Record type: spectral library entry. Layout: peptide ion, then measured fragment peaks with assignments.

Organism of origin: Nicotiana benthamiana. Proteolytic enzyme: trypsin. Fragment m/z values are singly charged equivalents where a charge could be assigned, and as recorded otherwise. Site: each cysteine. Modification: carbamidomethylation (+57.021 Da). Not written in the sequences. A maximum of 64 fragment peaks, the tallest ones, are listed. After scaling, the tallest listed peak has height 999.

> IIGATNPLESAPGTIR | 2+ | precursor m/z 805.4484
110.072 [508]
112.112 [17]
129.102 [18]
136.076 [34]
175.119 [17] y1+
197.128 [57]
199.180 [75] a2+
216.098 [16]
221.103 [18]
227.175 [28] b2+
228.134 [28]
239.113 [18]
249.098 [17]
252.109 [140]
267.108 [46]
284.196 [39] b3+
325.186 [24]
326.171 [47]
343.158 [31]
350.145 [31]
362.207 [21]
365.192 [33]
381.151 [23]
417.224 [53]
435.235 [395]
445.219 [55]
463.191 [70]
463.230 [756]
480.220 [569]
480.256 [43]
491.188 [18]
525.300 [18]
532.251 [52]
534.230 [27]
543.324 [97] y5+
549.277 [142]
553.296 [19] b6-NH3+
559.263 [80]
560.246 [33]
577.272 [999]
591.252 [39]
592.234 [17]
609.262 [72]
614.361 [32] y6+
644.351 [18]
645.334 [25]
662.362 [116]
666.283 [28]
672.346 [44]
675.272 [23]
677.252 [17]
690.357 [417]
692.299 [86]
701.393 [92] y7+
762.341 [39]
770.345 [34]
787.373 [136]
788.356 [354]
830.436 [62] y8+
943.518 [32] y9+
1040.573 [348] y10+
1154.616 [75] y11+
1255.663 [65] y12+
1383.721 [72] y14+
Match confidence: 95%

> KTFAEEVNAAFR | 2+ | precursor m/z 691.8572
101.071 [119]
101.108 [60] a1+
102.055 [37] imm E
105.066 [36]
110.072 [130]
120.081 [187] imm F
129.066 [41]
129.102 [999]
130.065 [139]
130.086 [40]
136.076 [150]
146.060 [43]
147.113 [100]
151.086 [50]
155.118 [53]
157.133 [70]
158.092 [35] y1-NH3+
159.092 [289]
169.097 [40]
170.060 [83]
171.149 [63]
174.055 [42]
175.086 [58]
175.119 [274] y1+
185.128 [90]
187.107 [35]
191.118 [38] int FA-CO
195.113 [35]
197.128 [33]
199.180 [36]
201.123 [44]
202.082 [37]
212.139 [83] b2-H2O+
213.087 [33]
213.123 [43] b2-NH3+
216.098 [43]
219.113 [36] int FA
221.128 [88] int TF-CO
225.098 [95]
228.134 [54]
230.150 [105] b2+
231.149 [40]
240.134 [44]
249.123 [36] int TF
258.160 [45]
262.150 [46]
315.181 [44]
322.187 [57] y2+
377.218 [33] b3+
393.224 [55] y3+
448.255 [37] b4+
464.261 [45] y4+
578.304 [114] y5+
581.341 [38]
677.373 [198] y6+
806.415 [380] y7+
935.457 [436] y8+
1006.495 [574] y9+
1153.563 [964] y10+
1236.597 [48] y11-H2O+
1254.610 [748] y11+
1264.596 [41]
1364.693 [91]
1382.703 [833] parent+
Match confidence: 99%